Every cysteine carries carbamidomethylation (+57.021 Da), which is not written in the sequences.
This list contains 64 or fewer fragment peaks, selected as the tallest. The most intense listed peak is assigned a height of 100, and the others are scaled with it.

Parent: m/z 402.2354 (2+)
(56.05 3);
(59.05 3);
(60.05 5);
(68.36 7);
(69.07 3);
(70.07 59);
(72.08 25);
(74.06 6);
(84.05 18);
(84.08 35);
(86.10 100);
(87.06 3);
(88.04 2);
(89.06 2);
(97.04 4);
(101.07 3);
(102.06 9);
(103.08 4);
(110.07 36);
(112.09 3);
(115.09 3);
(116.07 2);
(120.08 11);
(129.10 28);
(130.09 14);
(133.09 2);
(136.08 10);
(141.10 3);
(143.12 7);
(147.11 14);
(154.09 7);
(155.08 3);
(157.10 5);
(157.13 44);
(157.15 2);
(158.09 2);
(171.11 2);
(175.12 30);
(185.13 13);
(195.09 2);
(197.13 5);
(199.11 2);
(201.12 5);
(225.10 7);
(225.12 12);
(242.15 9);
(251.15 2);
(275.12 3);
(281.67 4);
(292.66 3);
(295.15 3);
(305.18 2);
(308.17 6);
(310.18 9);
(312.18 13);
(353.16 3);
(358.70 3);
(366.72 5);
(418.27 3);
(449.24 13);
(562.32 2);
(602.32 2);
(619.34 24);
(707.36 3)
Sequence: ALGLHHR (confidence 0.99)
Mods: none; Formula: C35H58N14O8; Theoretical neutral mass: 802.4562 Da; Error: +0.1 ppm; Matched intensity: 49%; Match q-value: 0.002; Observed mass: 802.456 Da; Cleavage: one end was not made by the enzyme; Residues whose order the peaks leave open: none
Assigned peaks:
175.12: y1
312.18: y2
449.24: y3
562.32: y4
281.67: y4^2
619.34: y5
310.18: y5^2
366.72: y6^2
185.13: b2
242.15: b3
158.09: y1-NH3
295.15: y2-NH3
602.32: y5-NH3
157.13: a2
143.12: int(LG-CO)
171.11: int(LG)
251.15: int(LH)
275.12: int(HH)
308.17: int(GLH)
86.10: imm. L/I
110.07: imm. H
112.09: imm. R-NH3

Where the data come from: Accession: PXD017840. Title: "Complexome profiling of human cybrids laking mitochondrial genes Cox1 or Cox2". Sample source (organism): Homo sapiens. Sample conditions: run type: fraction series; strain: 143B osteosarcoma-derived cybrid; genotype: lacking mitochondrial MT-CO1 (Cox1); extract: blue-native gel slice, in-gel tryptic digest; fraction: 36. Proteolytic enzyme: trypsin. Instrument: Q Exactive (fragmentation by HCD).